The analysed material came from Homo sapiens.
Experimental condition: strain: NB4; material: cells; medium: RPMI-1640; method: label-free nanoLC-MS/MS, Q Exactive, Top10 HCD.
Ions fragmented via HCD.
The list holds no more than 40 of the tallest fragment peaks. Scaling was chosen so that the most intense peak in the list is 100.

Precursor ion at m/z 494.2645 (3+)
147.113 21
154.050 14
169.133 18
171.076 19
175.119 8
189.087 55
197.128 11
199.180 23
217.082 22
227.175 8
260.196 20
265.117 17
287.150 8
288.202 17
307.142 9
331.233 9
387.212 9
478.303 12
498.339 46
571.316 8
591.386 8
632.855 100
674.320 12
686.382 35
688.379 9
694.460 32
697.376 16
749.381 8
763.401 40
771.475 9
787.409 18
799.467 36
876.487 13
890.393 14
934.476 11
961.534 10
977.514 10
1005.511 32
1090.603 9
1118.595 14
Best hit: SEFRPSGELFAIK
Match probability: 99%
Modifications: none
Theoretical neutral mass: 1479.7722 Da
Bond coverage: 8 of 12
Protein match: Serine/threonine-protein kinase N1 (PKN1, Q16512)
Residues: 632-644
Species: Homo sapiens
Identified fragments:
147.113: y1
189.087: a2
217.082: b2
260.196: y2
331.233: y3
478.303: y4
591.386: y5
632.855: y11(2+)
697.376: y12(2+)
890.393: b8
961.534: y9